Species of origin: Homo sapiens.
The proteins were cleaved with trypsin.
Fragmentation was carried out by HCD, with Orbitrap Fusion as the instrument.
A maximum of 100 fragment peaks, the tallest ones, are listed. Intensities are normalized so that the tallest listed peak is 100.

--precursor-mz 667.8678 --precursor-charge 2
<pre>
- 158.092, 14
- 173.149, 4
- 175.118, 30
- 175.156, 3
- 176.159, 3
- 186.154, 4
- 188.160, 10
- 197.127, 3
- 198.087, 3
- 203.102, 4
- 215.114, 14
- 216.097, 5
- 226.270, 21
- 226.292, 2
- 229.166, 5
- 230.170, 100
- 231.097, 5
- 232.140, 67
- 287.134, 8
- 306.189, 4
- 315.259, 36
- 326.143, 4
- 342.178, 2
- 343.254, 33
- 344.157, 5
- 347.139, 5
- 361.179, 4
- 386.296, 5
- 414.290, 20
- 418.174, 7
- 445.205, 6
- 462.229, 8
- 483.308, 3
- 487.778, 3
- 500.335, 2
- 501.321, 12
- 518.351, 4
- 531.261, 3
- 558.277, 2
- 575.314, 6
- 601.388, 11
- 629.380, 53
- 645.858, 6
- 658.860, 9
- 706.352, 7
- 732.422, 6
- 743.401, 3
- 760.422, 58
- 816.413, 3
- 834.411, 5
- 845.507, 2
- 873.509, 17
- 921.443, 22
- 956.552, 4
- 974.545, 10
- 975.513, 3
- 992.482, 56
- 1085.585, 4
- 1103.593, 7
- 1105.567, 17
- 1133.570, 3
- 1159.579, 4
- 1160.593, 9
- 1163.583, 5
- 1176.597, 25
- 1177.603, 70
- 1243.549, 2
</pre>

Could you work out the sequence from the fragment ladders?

Precursor m/z = 667.8678, charge = 2+, neutral mass = 1333.721 Da.

y ions read from the C-terminal end; the starting point is water plus a proton (19.018):
y1 175.118: +156.100 = R
y2 232.140: +57.022 = G
y3 361.179: +129.039 = E
y4 462.229: +101.050 = T
y5 575.314: +113.085 = L/I
y6 706.352: +131.038 = M
y7 834.411: +128.059 = Q
y8 921.443: +87.032 = S
y9 992.482: +71.039 = A
The last y ion falls 342.25 short of MH+, which corresponds to L/I with the terminal +229.16

b series, read from the N-terminus, starting from a proton (1.007):
b1 343.254: +342.247 = L/I with the terminal +229.16
b2 414.290: +71.036 = A
b3 501.321: +87.031 = S
b4 629.380: +128.059 = Q
b5 760.422: +131.042 = M
b6 873.509: +113.087 = L/I
b7 974.545: +101.036 = T
b8 1103.593: +129.048 = E
Delta mass, final b ion to full peptide (MH+ minus water): 213.12 = a gap that fits G + R, or N + V (order open)

Match = [TMT6plex]-IASQMITEGR, mass (calc.) = 1333.723 Da. Caveat: nothing in these steps tells L from I.

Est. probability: 0.99
Identified fragments:
158.092 → y1-NH3
175.118 → y1
198.087 → internal-SQ-H2O
203.102 → internal-TE-CO
215.114 → y2-NH3
216.097 → internal-SQ
230.170 → tag ion
231.097 → internal-TE
232.140 → y2
287.134 → internal-ASQ
315.259 → a1
343.254 → b1
344.157 → y3-NH3
347.139 → internal-SQM
361.179 → y3
386.296 → a2
414.290 → b2
418.174 → internal-ASQM
445.205 → y4-NH3
462.229 → y4
483.308 → b3-H2O
501.321 → b3
575.314 → y5
601.388 → a4
629.380 → b4
658.860 → parent-H2O++
706.352 → y6
732.422 → a5
743.401 → b5-NH3
760.422 → b5
834.411 → y7
845.507 → a6
873.509 → b6
921.443 → y8
974.545 → b7
992.482 → y9
1085.585 → b8-H2O
1103.593 → b8